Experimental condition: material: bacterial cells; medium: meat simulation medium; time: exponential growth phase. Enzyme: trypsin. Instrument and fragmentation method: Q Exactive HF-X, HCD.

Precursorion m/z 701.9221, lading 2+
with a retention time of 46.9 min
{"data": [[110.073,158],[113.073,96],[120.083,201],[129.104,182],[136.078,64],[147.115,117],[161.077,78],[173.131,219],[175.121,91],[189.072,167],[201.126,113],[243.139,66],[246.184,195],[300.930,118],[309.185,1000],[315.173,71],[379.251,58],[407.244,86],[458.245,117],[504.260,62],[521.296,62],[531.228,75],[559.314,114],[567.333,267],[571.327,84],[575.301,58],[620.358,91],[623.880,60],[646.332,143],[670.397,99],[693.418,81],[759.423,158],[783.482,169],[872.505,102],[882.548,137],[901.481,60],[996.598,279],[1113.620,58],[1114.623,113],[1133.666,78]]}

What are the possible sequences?
GVLHNVIVLGPER
Match probability: 99%

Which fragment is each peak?
imm(H) (110.073), a2 (129.104), y1 (175.121), a4 (379.251), b4 (407.244), y4 (458.245), b5-NH3 (504.260), b5 (521.296), y10(2+) (567.333), y5 (571.327), b6 (620.358), y11(2+) (623.880), y6 (670.397), y7 (783.482), y8 (882.548), y9 (996.598), y10 (1133.666)